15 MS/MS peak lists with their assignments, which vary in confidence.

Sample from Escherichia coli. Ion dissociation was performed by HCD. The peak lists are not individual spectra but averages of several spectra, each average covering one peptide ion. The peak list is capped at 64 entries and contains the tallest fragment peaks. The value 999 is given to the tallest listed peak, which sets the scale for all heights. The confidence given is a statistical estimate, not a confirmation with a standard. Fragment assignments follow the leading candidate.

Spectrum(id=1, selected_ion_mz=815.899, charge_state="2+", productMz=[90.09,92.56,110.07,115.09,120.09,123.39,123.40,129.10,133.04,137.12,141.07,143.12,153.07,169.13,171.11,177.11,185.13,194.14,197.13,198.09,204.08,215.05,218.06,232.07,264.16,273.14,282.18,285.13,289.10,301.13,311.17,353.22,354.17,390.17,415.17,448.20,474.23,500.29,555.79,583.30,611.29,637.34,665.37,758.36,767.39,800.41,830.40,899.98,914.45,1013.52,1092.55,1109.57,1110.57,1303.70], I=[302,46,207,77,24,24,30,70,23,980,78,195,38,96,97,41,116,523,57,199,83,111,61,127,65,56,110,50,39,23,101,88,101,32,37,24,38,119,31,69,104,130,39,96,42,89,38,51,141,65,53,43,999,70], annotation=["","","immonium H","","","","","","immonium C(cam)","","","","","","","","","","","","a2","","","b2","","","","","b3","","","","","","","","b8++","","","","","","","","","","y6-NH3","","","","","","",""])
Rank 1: AC[Carbamidomethyl]GK[Carbamidomethyl]PVNYHFAPR[Carbamidomethyl]
P(correct): 0.75
Not ruled out: AC[Carbamidomethyl]GKPVNYH[Carbamidomethyl]FAPR[Carbamidomethyl], 0.15
Same sequence; the site is what is uncertain.

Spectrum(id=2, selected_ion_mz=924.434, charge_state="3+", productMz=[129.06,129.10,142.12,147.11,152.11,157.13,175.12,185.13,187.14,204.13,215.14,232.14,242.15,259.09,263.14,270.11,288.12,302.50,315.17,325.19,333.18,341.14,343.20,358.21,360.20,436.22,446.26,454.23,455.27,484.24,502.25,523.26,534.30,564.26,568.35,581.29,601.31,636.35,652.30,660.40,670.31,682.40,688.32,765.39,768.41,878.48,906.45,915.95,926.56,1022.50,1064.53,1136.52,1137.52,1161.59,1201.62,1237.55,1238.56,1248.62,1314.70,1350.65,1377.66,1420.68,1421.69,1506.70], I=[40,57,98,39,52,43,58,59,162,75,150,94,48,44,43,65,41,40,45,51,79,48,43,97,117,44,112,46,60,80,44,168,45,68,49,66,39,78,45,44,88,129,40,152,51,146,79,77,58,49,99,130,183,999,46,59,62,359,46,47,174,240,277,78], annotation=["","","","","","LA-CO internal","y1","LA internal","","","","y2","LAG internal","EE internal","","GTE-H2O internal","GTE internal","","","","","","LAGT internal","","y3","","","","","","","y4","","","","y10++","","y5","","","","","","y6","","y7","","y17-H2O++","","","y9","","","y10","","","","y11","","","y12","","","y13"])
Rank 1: GASAVM[Oxidation]VGSM[Oxidation]LAGTEESPGEIELYQGR
P(correct): 0.90
Not ruled out: nothing close
Theoretical neutral mass: 2770.2790 Da | Matched intensity: 47%

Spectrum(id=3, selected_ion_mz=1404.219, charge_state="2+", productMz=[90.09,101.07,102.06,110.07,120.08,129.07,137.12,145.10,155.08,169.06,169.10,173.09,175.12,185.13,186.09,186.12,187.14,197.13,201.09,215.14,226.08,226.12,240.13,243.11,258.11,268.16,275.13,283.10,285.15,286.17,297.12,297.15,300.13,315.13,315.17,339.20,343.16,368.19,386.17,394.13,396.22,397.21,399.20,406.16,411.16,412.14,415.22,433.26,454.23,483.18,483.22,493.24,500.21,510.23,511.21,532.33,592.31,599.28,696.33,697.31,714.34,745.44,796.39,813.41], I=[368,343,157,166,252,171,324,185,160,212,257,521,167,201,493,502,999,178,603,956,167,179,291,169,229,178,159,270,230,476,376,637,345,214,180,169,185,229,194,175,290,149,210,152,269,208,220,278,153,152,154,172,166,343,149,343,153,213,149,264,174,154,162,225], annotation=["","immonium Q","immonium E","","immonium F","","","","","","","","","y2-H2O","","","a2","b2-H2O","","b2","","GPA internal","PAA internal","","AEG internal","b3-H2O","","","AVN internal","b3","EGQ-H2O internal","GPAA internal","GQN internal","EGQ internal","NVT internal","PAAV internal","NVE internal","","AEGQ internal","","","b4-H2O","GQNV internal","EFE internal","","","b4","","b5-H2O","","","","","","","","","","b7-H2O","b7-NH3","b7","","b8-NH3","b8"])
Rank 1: TLAEGQNVEFEIQDGQK[Label:13C(6)15N(2)]GPAAVNVTAI
P(correct): 0.60
Not ruled out: nothing close

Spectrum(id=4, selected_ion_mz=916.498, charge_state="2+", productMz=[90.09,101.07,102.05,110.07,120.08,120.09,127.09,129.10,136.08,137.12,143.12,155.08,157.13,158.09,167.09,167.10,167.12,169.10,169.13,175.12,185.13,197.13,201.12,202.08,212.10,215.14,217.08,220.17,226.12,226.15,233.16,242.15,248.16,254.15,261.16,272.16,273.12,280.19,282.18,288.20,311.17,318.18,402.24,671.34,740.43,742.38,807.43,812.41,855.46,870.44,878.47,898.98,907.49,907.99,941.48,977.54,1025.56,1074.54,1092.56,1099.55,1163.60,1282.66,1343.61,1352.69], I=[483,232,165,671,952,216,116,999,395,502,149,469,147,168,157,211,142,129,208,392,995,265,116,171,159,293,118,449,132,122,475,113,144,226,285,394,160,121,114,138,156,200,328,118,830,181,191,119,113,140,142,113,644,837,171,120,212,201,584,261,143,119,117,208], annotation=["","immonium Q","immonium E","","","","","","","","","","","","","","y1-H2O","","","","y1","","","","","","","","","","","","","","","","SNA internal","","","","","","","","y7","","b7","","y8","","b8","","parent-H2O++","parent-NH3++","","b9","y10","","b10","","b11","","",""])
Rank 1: R[Label:13C(6)15N(4)]VIGQNEAVDAVSNAIR[Label:13C(6)15N(4)]
P(correct): 0.90
Not ruled out: nothing close
Theoretical neutral mass: 1830.9815 Da | Matched intensity: 30%

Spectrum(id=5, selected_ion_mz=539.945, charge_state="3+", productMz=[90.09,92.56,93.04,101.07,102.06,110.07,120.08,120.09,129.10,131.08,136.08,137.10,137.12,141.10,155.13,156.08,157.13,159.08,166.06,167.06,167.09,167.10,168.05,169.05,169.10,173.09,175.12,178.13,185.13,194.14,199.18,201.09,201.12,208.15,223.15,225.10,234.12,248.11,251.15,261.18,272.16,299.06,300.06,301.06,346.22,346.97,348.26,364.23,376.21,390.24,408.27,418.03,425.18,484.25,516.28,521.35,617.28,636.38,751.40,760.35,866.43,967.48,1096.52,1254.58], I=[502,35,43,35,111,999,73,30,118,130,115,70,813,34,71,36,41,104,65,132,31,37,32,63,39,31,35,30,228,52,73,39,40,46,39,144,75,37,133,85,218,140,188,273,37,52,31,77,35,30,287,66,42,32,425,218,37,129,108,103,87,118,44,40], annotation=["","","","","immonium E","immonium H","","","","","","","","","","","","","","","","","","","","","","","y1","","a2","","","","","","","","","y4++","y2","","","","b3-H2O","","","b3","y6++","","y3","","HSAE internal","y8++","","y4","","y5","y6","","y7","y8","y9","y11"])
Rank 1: ILHSAETDDDLK[Label:13C(6)15N(2)]SR[Label:13C(6)15N(4)]
P(correct): 0.98
Not ruled out: nothing close
Theoretical neutral mass: 1616.8125 Da | Matched intensity: 39%

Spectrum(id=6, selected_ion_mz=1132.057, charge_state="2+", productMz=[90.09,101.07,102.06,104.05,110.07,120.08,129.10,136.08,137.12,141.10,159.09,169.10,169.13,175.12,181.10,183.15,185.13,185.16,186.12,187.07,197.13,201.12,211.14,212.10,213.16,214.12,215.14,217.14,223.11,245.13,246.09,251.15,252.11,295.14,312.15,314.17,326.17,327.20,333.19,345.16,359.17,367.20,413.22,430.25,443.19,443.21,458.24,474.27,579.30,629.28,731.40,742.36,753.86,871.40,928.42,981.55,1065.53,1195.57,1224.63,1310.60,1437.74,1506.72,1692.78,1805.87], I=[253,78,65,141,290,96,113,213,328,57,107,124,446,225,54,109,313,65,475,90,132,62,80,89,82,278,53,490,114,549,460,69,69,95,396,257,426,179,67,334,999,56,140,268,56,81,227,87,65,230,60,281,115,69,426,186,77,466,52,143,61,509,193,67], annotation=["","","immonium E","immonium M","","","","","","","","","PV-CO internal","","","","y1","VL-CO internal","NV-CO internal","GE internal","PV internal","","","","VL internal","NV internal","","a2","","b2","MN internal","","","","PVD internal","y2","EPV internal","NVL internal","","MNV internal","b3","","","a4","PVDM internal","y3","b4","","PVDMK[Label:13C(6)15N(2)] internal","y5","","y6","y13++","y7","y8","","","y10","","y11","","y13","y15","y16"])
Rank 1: IMNVLGEPVDMK[Label:13C(6)15N(2)]GEIGEEER[Label:13C(6)15N(4)]
P(correct): 0.99
Not ruled out: nothing close
Theoretical neutral mass: 2262.0991 Da | Matched intensity: 73%

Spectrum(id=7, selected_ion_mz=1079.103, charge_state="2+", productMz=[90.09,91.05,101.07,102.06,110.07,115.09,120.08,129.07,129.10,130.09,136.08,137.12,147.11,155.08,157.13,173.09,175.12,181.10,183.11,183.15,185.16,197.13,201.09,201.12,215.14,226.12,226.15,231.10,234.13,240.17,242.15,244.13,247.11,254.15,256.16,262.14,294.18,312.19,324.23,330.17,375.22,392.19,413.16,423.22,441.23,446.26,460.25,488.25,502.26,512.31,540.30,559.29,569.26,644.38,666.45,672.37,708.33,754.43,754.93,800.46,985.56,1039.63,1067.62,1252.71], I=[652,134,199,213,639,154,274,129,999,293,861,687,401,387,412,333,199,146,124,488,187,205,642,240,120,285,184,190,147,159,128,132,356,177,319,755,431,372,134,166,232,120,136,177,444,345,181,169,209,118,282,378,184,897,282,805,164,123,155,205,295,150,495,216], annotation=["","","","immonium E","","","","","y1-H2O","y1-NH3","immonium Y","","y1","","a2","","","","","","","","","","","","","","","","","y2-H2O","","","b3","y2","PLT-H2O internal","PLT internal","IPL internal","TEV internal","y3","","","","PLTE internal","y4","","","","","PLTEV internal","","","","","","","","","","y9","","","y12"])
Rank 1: ALAYM[Carbamidomethyl]GLKPGIPLTEVAIDK
P(correct): 0.80
Not ruled out: ALAYMGLK[Carbamidomethyl]PGIPLTEVAIDK, 0.05
Same sequence; the site is what is uncertain.

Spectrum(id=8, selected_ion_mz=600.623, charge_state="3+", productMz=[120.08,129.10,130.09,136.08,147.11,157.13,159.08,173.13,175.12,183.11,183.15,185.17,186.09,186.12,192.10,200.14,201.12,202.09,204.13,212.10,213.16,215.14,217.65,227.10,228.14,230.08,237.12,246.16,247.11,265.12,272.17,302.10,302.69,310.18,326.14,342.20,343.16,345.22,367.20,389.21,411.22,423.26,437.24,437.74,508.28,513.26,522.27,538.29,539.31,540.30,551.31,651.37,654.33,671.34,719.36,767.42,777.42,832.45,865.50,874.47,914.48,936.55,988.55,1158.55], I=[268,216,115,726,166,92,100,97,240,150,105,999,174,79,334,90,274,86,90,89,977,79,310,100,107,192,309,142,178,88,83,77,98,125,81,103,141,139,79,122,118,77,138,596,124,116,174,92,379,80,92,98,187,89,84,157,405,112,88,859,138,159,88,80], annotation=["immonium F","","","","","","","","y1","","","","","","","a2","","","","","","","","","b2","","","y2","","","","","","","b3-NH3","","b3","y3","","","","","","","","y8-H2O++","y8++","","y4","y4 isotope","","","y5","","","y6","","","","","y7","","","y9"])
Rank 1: INDLDADEFLDH[Carbamidomethyl]VAR
P(correct): 0.99
Not ruled out: nothing close
Theoretical neutral mass: 1798.8486 Da | Matched intensity: 20%

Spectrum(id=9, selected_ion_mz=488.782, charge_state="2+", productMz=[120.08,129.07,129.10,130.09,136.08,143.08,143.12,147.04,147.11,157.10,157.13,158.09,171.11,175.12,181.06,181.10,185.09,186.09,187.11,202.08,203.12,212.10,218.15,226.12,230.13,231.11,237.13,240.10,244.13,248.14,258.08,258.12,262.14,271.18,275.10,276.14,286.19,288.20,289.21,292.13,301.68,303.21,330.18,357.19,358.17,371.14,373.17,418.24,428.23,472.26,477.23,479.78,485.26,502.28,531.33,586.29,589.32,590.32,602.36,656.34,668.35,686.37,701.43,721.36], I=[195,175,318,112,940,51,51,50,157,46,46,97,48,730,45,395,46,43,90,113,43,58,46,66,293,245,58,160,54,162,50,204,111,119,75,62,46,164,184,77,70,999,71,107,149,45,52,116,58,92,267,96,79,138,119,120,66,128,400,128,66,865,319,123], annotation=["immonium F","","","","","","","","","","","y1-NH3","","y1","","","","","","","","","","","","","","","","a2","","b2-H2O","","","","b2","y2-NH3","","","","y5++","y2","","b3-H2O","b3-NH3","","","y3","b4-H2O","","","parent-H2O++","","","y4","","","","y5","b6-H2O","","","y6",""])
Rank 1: QFVALDKR
P(correct): 0.99
Not ruled out: nothing close
Theoretical neutral mass: 975.5502 Da | Matched intensity: 38%

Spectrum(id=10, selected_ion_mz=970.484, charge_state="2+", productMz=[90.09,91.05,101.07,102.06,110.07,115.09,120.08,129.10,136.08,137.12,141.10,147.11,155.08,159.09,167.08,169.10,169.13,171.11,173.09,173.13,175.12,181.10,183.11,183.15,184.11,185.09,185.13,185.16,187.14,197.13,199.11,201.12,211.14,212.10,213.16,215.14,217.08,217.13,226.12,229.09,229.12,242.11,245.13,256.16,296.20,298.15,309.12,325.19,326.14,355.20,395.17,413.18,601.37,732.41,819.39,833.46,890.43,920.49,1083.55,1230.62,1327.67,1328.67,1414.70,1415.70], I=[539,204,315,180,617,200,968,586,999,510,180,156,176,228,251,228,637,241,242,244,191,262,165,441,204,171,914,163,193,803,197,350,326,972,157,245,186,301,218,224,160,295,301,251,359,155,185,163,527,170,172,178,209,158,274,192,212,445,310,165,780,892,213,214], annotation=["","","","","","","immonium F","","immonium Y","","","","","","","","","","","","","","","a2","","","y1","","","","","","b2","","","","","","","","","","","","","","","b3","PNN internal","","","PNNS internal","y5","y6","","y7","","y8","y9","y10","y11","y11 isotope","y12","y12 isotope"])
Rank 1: LPNNSSPFYSTMGFLVR[Label:13C(6)15N(4)]
P(correct): 0.99
Not ruled out: nothing close
Theoretical neutral mass: 1938.9537 Da | Matched intensity: 38%

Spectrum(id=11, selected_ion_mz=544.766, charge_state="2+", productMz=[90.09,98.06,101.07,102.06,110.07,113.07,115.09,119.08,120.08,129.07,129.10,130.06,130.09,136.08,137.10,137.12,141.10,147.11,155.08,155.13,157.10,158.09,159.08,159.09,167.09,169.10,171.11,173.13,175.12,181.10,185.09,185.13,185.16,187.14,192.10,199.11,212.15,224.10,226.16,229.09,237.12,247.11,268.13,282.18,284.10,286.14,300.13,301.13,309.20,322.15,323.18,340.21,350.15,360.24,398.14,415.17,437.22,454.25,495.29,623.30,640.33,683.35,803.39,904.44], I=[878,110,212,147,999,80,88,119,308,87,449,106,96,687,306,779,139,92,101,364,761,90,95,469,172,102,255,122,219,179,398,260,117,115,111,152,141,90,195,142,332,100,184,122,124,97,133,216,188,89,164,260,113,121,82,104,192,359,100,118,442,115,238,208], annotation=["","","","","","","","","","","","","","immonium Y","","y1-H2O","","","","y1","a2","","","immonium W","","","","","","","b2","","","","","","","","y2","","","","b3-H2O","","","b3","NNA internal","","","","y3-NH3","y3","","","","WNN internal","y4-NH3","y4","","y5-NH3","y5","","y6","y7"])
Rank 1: SPTYWNNAK[Label:13C(6)15N(2)]
P(correct): 0.99
Not ruled out: nothing close
Theoretical neutral mass: 1087.5178 Da | Matched intensity: 42%

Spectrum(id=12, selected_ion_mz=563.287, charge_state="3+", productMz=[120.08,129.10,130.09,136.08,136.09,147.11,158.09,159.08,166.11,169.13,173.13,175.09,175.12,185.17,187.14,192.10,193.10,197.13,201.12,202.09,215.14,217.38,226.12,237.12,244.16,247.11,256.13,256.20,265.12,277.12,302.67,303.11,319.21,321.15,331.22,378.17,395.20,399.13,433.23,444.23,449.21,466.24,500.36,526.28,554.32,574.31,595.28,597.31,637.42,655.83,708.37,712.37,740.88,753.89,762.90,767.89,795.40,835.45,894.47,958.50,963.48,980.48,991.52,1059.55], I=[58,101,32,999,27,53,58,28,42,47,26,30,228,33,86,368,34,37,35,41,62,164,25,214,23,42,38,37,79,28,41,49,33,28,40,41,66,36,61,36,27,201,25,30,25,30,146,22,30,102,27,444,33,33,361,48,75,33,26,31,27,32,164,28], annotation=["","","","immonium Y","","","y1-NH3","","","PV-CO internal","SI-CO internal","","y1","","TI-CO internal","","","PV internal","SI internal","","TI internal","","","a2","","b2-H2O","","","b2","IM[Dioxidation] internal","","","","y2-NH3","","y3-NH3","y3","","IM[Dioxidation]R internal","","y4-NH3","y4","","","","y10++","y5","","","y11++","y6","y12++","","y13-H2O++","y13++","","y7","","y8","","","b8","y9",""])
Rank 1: YTIM[Dioxidation]RPVSIEAGYR
P(correct): 0.99
Not ruled out: nothing close
Theoretical neutral mass: 1686.8399 Da | Matched intensity: 69%

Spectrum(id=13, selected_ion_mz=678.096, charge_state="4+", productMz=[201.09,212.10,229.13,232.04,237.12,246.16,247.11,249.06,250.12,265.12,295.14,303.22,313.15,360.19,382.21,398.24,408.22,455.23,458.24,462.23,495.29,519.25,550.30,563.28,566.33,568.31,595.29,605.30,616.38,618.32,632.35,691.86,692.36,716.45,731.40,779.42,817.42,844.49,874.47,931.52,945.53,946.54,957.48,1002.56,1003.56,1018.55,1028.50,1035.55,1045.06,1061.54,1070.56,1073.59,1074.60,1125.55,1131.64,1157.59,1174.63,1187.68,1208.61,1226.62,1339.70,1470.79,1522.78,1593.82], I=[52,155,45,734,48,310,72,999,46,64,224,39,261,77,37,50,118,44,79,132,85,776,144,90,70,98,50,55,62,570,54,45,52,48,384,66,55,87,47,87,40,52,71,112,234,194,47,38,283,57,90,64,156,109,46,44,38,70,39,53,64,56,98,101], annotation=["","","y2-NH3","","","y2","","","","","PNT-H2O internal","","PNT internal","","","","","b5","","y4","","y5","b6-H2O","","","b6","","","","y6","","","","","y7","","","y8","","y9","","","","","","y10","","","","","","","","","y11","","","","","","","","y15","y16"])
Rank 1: AAPNTIPT[Phospho]AAKAGGNYLSSLLVGSEAR
P(correct): 0.55
Not ruled out: AAPNTIPTAAKAGGNY[Phospho]LSSLLVGSEAR, 0.40
Same sequence; the site is what is uncertain.

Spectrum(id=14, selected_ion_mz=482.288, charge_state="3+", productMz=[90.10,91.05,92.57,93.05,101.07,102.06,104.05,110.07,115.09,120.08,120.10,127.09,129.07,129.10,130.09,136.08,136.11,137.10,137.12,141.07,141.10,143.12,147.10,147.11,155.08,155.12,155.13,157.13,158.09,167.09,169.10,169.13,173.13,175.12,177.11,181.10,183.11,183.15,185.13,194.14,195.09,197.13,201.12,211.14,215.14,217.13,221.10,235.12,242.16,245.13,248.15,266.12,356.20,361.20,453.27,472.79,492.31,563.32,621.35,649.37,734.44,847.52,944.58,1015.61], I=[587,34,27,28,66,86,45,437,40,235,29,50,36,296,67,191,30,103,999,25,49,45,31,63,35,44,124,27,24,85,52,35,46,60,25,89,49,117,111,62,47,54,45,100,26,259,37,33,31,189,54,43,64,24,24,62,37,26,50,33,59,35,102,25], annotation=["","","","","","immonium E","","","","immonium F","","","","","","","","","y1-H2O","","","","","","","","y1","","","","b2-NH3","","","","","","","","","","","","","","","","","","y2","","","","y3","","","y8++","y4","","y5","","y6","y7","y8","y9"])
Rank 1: GKPFAPLLEK[Label:13C(6)15N(2)]NSK[Label:13C(6)15N(2)]
P(correct): 0.90
Not ruled out: nothing close
Theoretical neutral mass: 1443.8420 Da | Matched intensity: 32%

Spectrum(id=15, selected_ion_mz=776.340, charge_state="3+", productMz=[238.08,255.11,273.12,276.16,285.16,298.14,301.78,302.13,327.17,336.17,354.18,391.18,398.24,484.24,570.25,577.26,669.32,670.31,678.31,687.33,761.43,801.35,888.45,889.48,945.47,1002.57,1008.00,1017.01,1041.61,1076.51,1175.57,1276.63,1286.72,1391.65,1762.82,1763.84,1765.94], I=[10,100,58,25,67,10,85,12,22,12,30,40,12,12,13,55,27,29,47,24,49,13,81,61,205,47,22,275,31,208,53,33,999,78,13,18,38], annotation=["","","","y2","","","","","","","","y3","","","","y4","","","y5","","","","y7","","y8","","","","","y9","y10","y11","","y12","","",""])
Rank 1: Y[Phospho]LKANS[Phospho]VDTVMGPLTWDEK
P(correct): 0.65
Not ruled out: YLKANS[Phospho]VDT[Phospho]VMGPLTWDEK, 0.20; Y[Phospho]LKANSVDT[Phospho]VMGPLTWDEK, 0.15
Same sequence; the site is what is uncertain.